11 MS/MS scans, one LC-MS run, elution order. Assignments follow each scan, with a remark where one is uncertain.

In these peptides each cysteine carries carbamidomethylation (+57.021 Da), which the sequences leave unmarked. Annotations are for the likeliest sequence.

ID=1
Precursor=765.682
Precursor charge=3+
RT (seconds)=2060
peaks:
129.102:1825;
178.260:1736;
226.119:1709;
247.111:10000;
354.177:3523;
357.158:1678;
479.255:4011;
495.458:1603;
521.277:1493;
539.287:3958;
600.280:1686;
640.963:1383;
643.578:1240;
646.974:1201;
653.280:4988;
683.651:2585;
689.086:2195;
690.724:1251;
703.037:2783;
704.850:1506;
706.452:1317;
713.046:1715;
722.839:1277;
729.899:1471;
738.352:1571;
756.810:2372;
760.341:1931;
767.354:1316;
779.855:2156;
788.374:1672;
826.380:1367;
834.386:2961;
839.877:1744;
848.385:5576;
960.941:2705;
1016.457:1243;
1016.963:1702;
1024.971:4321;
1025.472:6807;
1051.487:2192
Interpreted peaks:
y2: 247.111
y5: 600.280
b6: 767.354
b8: 1051.487
b12^2+: 779.855
b13^2+: 848.385
b15^2+: 960.941
b16^2+: 1024.971
y3-18: 357.158
b13-17^2+: 839.877
b16-17^2+: 1016.457
int. PQQ: 354.177
b16-17^2+ iso1: 1016.963
b16^2+ iso1: 1025.472
Assignment: SKYHNHFHHNQQHPQQPM
Confidence in the match: highly likely, 90%
Competing matches: nothing close
PTMs: none; Intensity explained: 47%; Organism: Saccharomyces cerevisiae; Order not shown by the fragments: S1-H6, F7-H8, H9-Q12, P14-Q15, P17-M18

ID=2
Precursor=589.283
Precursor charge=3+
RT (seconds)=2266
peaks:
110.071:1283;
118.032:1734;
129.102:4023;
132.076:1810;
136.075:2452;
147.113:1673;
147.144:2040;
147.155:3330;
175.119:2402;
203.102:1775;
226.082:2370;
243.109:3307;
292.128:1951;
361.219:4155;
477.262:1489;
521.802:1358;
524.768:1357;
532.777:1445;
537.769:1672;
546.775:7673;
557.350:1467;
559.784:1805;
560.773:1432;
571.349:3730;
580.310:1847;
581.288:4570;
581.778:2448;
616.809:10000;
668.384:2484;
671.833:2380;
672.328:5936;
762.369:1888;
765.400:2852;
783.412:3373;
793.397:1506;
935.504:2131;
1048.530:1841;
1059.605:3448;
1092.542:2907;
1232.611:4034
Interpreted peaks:
y1: 147.113
y9: 1048.530
y9^2+: 524.768
y11: 1232.611
y11^2+: 616.809
y13^2+: 762.369
b2: 243.109
y1-18: 129.102
y12-18^2+: 671.833
y12-17^2+: 672.328
b2-17: 226.082
imm(Y): 136.075
Assignment: NQYQPSSQEDKSVQK
Confidence in the match: more likely than not, 80%
Competing matches: nothing close

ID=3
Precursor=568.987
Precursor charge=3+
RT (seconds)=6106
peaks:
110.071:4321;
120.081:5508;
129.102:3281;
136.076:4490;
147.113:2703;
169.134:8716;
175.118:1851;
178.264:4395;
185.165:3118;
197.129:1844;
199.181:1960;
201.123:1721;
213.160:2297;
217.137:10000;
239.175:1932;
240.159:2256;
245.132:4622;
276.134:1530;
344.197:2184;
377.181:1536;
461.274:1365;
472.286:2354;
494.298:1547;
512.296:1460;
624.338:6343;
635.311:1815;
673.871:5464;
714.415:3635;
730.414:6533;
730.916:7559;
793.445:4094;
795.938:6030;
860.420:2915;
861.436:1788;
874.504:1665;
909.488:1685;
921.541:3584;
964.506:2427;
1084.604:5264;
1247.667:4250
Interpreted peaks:
y1: 147.113
y4: 494.298
y7: 793.445
y8: 921.541
y8^2+: 461.274
y9: 1084.604
y10: 1247.667
y10^2+: 624.338
y11^2+: 673.871
y12^2+: 730.414
y13^2+: 795.938
b2: 245.132
y1-18: 129.102
a2: 217.137
int. IV-28: 185.165
int. IS: 201.123
int. IV: 213.160
imm(F): 120.081
imm(Y): 136.076
y12^2+ iso1: 730.916
Assignment: LMIVYYKDAISFIK picked at isotope +1
Confidence in the match: almost certain, 99%
Competing matches: nothing close
PTMs: none; Intensity explained: 63%; Organism: Saccharomyces cerevisiae; Order not shown by the fragments: D8-I10, S11-I13

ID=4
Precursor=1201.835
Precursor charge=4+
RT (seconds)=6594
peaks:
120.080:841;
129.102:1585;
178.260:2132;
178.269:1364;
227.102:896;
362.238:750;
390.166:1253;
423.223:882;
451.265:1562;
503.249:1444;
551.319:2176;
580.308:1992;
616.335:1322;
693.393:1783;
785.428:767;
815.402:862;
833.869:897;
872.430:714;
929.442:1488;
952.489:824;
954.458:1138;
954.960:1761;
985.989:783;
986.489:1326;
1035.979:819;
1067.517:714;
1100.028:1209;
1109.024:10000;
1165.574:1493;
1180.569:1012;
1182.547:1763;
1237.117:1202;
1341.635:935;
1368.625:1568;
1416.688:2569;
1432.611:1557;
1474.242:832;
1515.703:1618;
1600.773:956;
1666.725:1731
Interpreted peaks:
y3: 362.238
y12: 1432.611
y14: 1666.725
y14^2+: 833.869
y16^2+: 954.458
y19^2+: 1109.024
y20^2+: 1165.574
y24^2+: 1416.688
b4: 451.265
b5: 580.308
b6: 693.393
b8: 952.489
b9: 1067.517
b10: 1182.547
b11: 1368.625
b12: 1515.703
b15^2+: 929.442
b16^2+: 985.989
b19^2+: 1180.569
b20^2+: 1237.117
y1-18: 129.102
y19-18^2+: 1100.028
int. PE: 227.102
int. PEY: 390.166
int. LPPD: 423.223
int. LPEY: 503.249
int. PPDLK: 551.319
int. PEYLL: 616.335
imm(F): 120.080
y16^2+ iso1: 954.960
b16^2+ iso1: 986.489
Assignment: ISIHEIMQDDWFKVDLPEYLLPPDLKPHPEEENENNDSKK picked at isotope +2
Confidence in the match: highly likely, 90%
Competing matches: nothing close
PTMs: none; Intensity explained: 85%; Organism: Saccharomyces cerevisiae; Order not shown by the fragments: I1-H4, M7-Q8, K13-D15, P17-Y19, P22-D24, L25-K26, P27-H28, P29-D37, S38-K40

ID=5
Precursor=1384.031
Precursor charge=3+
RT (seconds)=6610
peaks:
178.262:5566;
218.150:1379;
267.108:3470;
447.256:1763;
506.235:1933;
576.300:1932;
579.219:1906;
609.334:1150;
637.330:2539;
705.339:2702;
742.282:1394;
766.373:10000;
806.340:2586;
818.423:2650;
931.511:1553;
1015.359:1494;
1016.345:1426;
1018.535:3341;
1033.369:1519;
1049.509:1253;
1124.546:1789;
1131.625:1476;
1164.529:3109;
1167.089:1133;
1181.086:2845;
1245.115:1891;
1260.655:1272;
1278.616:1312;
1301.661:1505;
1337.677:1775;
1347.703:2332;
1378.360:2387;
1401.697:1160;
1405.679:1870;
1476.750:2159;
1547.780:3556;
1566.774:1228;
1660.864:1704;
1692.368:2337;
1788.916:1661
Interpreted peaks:
y2: 218.150
y4: 447.256
y5: 576.300
y6: 705.339
y7: 818.423
y8: 931.511
y9: 1018.535
y10: 1131.625
y11: 1260.655
y12: 1347.703
y13: 1476.750
y14: 1547.780
y15: 1660.864
y16: 1788.916
y29^2+: 1692.368
b2: 267.108
b5: 637.330
b6: 766.373
b8: 1049.509
b9: 1164.529
b11: 1405.679
b18^2+: 1124.546
b19^2+: 1181.086
b20^2+: 1245.115
b21^2+: 1301.661
b23^2+: 1401.697
b4-18: 506.235
a5: 609.334
Assignment: HEKELEPWDLQLQEKESQIQLAESELSLLEETQAK picked at isotope +1
Confidence in the match: almost certain, 99%
Competing matches: nothing close
PTMs: none; Intensity explained: 74%; Organism: Saccharomyces cerevisiae; Order not shown by the fragments: H1-E2, K3-L5, P7-W8, L10-Q11, L12-Q18, T32-Q33, A34-K35

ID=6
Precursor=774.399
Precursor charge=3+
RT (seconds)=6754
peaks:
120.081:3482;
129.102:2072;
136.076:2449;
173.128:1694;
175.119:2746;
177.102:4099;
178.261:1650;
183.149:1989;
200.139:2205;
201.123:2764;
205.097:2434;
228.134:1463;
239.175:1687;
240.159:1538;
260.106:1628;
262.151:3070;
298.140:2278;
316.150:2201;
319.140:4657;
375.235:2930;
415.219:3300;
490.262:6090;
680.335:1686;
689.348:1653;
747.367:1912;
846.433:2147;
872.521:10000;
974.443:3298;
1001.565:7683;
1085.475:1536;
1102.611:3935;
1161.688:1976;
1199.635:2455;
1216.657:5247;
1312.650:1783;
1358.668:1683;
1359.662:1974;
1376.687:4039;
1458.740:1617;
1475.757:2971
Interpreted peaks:
y8: 974.443
y11: 1312.650
y1-18: 129.102
y9-17: 1085.475
imm(Y): 136.076
Assignment: YTYIVSPLAPIQGYTIDDYK picked at isotope +1
Confidence in the match: about even, 60%
Competing matches: nothing close

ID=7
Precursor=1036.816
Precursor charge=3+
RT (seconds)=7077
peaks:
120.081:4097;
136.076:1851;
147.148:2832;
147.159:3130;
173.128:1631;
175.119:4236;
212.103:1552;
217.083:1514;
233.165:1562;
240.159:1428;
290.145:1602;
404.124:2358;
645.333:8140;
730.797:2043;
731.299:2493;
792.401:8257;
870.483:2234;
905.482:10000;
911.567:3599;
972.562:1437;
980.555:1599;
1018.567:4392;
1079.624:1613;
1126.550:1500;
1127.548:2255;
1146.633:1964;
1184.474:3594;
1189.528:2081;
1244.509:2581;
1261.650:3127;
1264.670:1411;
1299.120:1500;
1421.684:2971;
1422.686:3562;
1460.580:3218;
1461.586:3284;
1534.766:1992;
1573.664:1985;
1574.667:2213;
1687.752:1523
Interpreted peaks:
y1: 175.119
y2: 290.145
y6: 645.333
y7: 792.401
y8: 905.482
y9: 1018.567
y10: 1146.633
y11: 1261.650
y12: 1421.684
y13: 1534.766
b2: 217.083
b11: 1184.474
b13: 1460.580
b13^2+: 730.797
b14: 1573.664
int. CDQ: 404.124
imm(F): 120.081
b13^2+ iso1: 731.299
y12 iso1: 1422.686
b13 iso1: 1461.586
b14 iso1: 1574.667
Assignment: SEPHSLESDSDFEILCDQILFGNALDR picked at isotope +1
Confidence in the match: almost certain, 99%
Competing matches: nothing close
PTMs: only the fixed ones; Intensity explained: 67%; Organism: Saccharomyces cerevisiae; Order not shown by the fragments: S1-E2, P3-D11, F12-E13, G22-L25

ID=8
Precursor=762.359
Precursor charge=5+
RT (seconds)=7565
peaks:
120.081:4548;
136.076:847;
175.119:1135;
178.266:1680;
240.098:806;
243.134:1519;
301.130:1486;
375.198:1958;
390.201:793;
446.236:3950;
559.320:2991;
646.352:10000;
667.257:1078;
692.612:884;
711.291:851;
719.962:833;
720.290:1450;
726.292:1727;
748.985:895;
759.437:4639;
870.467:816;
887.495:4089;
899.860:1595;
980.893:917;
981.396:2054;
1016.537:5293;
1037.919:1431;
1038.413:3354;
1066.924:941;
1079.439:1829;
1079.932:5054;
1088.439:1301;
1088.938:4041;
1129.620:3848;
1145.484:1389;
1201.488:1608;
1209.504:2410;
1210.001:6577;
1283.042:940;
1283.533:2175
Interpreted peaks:
y1: 175.119
y3: 375.198
y4: 446.236
y5: 559.320
y6: 646.352
y7: 759.437
y8: 887.495
y9: 1016.537
y10: 1129.620
b2: 301.130
b5: 667.257
b15^2+: 899.860
b16^2+: 981.396
b17^2+: 1038.413
b17^3+: 692.612
b18^2+: 1088.938
b18^3+: 726.292
b19^2+: 1145.484
b20^2+: 1210.001
b21^2+: 1283.533
y8-17: 870.467
b18-18^2+: 1079.932
b20-17^2+: 1201.488
int. LE: 243.134
int. LEF: 390.201
imm(F): 120.081
imm(Y): 136.076
Assignment: YHHNDISN(deam)DSQSHFDYNTLEFIIEQLSIAAER
Confidence in the match: about even, 45%
Competing matches: YHHNDISNDSQ(deam)SHFDYNTLEFIIEQLSIAAER - less likely, 25%; YHHNDISNDSQSHFDYNTLEFIIEQLSIAAER picked at isotope +1 - less likely, 15%; YHHN(deam)DISNDSQSHFDYNTLEFIIEQLSIAAER - less likely, 5%
Organism: Saccharomyces cerevisiae

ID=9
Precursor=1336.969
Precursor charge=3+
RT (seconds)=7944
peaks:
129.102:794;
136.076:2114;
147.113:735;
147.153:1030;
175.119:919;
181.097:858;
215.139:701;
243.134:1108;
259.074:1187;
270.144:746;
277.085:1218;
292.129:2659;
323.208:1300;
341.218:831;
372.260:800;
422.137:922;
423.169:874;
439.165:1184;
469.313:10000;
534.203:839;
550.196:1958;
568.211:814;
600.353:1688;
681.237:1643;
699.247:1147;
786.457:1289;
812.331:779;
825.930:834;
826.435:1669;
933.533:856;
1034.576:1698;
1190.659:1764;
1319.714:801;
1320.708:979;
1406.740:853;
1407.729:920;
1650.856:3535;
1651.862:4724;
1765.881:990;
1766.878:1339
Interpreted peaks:
y1: 147.113
y3: 372.260
y4: 469.313
y5: 600.353
y7: 786.457
y9: 1034.576
y11: 1190.659
y12: 1319.714
y13: 1406.740
y15: 1650.856
y15^2+: 825.930
y16: 1765.881
b2: 277.085
b4: 568.211
b5: 699.247
b6: 812.331
y1-18: 129.102
b2-18: 259.074
b3-18: 422.137
b4-18: 550.196
b5-18: 681.237
int. IT: 215.139
int. EL: 243.134
int. YQ: 292.129
int. PPK: 323.208
int. YQM: 423.169
int. M(ox)YQ: 439.165
imm(Y): 136.076
y15^2+ iso1: 826.435
y12 iso1: 1320.708
y15 iso1: 1651.862
y16 iso1: 1766.878
Assignment: EM(ox)YQMITMGGNAELELVDSLDPFSEGVTFSVMPPKK picked at isotope +2
Confidence in the match: highly likely, 90%
Competing matches: nothing close
PTMs: oxidation on M2; Intensity explained: 89%; Organism: Saccharomyces cerevisiae; Order not shown by the fragments: E1-M2, Y3-Q4, T7-L20, P22-F23, G26-V27, T28-F29, S30-V31, P34-K35

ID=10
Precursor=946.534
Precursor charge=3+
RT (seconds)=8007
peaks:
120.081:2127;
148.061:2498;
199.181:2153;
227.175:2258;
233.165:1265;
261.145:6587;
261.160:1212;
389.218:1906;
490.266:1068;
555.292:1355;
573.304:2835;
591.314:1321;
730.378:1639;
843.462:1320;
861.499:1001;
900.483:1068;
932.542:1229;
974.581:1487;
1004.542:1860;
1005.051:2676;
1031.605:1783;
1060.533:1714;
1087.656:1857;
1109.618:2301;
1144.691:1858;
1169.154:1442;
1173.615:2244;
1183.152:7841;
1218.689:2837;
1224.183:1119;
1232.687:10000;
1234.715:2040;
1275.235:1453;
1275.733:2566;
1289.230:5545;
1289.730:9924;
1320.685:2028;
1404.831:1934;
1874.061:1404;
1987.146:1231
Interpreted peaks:
y1: 148.061
y2: 261.145
y9: 1087.656
y10: 1234.715
y12: 1404.831
b2: 261.160
b3: 389.218
b4: 490.266
b5: 591.314
b9: 1060.533
b10: 1173.615
b11: 1320.685
b17^2+: 1004.542
b19^2+: 1109.618
b20^2+: 1183.152
b21^2+: 1232.687
b22^2+: 1289.230
b5-18: 573.304
b21-17^2+: 1224.183
a2: 233.165
int. LL-28: 199.181
int. LL: 227.175
int. PEKDLF: 730.378
imm(F): 120.081
b17^2+ iso1: 1005.051
b22^2+ iso1: 1289.730
Assignment: IFQTTPEKDLFIGLFTRPLFVLLE
Confidence in the match: almost certain, 99%
Competing matches: nothing close
PTMs: none; Intensity explained: 78%; Organism: Saccharomyces cerevisiae; Order not shown by the fragments: I1-F2, P6-D9, G13-L14, T16-R17, P18-L19

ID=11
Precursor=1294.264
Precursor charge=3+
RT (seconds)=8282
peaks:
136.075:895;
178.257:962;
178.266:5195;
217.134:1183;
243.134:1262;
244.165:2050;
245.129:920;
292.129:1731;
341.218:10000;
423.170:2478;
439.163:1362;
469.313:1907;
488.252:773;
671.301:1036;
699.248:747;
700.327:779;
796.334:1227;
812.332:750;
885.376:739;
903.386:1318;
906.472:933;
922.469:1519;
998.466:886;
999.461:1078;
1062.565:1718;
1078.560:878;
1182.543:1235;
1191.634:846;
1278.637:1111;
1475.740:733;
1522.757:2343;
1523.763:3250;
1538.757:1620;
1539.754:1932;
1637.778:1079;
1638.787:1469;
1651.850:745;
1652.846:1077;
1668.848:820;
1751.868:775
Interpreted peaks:
y2: 244.165
y3: 341.218
y8: 906.472
y10: 1062.565
y12: 1278.637
y14: 1522.757
y15: 1637.778
b5: 699.248
b6: 812.332
int. MYQ: 423.170
int. YQM(ox): 439.163
imm(Y): 136.075
y14 iso1: 1523.763
y15 iso1: 1638.787
Assignment: EMYQM(ox)ITMGGN(deam)AELELVDSLDPFSEGVTFSVMPPK picked at isotope +1
Confidence in the match: more likely than not, 80%
Competing matches: EMYQM(ox)ITMGGNAELELVDSLDPFSEGVTFSVMPPK picked at isotope +2 - less likely, 5%
A deamidated peptide is hard to tell from a heavier isotope of the unmodified one.
Organism: Saccharomyces cerevisiae

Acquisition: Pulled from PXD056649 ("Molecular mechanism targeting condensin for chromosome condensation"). Material from Saccharomyces cerevisiae was analysed. Recorded for this sample: material: recombinant full-length Sgo1 with condensin holo-complex; treatment: BS3 crosslinking; extract: gel band, GluC then trypsin digest. Proteolytic enzyme: trypsin. Instrument: Orbitrap Fusion Lumos.